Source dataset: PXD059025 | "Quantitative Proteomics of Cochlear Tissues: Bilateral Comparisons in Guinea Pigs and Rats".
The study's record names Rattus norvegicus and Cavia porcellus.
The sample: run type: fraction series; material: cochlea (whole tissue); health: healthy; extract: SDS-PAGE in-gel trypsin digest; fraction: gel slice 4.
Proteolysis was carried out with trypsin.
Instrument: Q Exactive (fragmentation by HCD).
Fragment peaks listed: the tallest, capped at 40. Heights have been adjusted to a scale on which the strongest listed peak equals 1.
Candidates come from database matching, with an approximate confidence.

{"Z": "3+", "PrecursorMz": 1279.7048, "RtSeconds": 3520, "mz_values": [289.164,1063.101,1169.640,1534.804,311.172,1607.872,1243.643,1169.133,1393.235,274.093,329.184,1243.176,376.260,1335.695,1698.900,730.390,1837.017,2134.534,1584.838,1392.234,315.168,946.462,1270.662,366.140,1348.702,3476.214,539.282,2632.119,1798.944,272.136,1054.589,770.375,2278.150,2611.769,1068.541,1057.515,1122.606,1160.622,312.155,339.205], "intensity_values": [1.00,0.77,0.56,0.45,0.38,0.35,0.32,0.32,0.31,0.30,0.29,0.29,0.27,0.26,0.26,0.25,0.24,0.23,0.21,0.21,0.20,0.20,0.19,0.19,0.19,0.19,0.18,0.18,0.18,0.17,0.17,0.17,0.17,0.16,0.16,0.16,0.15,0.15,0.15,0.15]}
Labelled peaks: y2 +NR 289.164 | y7 730.390 | y9 +SE 946.462 | y16 1607.872 | y20 2+ 1063.101 | y22 2+ +PD 1169.133 | y25 2+ +DAF 1335.695 | y26 2+ +L 1392.234 | y30 2+ 1584.838 | b3 +LQS 329.184 | b10 1054.589 | y2-NH3 272.136 | y22-NH3 2+ 1160.622 | b3-H2O 311.172 | b3-NH3 312.155 | b5-NH3 539.282 | int. SLN 315.168 | int. PGAL 339.205 | y22 2+ isotope 1169.640
What it could be:
1) LQSLNLTGNLLDAFPDTLFRPGALPLLSELAAADNR [90%]
Chemical formula: C172H278N46O53
Monoisotopic mass: 3836.0472 Da
Cleavages seen: 10 of 35
Source protein: Leucine rich repeat containing 47 (LRRC47, H0VS64)
Observed mass: 3836.093 Da
Order not fixed by the main ion series: L1-S3, L4-L6, T7-L10, D12-F14, P15-D16, T17-R20, P21-L27, S28-E29, L30-D34, N35-R36